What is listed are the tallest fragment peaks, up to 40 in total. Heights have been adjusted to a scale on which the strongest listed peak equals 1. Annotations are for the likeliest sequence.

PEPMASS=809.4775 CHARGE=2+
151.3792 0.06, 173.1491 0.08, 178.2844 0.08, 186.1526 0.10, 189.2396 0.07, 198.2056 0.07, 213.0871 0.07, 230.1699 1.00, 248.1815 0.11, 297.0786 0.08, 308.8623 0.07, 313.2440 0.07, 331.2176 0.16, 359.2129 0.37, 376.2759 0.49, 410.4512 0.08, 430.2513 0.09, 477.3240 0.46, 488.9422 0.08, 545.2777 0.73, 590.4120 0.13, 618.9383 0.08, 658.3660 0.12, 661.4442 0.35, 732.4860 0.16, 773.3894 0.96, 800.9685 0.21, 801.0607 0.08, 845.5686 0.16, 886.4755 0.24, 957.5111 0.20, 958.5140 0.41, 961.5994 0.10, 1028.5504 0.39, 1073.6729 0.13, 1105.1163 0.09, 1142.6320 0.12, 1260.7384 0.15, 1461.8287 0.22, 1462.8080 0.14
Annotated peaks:
376.2759  y1
477.3240  y2
590.4120  y3
661.4442  y4
732.4860  y5
845.5686  y6
1073.6729  y8
359.2129  b1
430.2513  b2
545.2777  b3
658.3660  b4
773.3894  b5
886.4755  b6
957.5111  b7
1028.5504  b8
331.2176  a1
800.9685  p-NH3(2+)
230.1699  whole tag
Peptide matches:
1. (+229.16)-EADLDIAAITK(+229.16) 99%
PTMs: a TMT 6/10/11-plex tag on the N-terminus and a TMT 6/10/11-plex tag on K11
Calculated mass: 1616.9391 Da
Bond coverage: 10 of 10
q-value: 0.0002

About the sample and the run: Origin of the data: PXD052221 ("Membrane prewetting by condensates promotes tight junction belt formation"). This one is from Canis lupus familiaris. Conditions of this sample: strain: MDCK-II. The protease used was trypsin. Measurements were performed with Orbitrap Fusion Lumos as the instrument.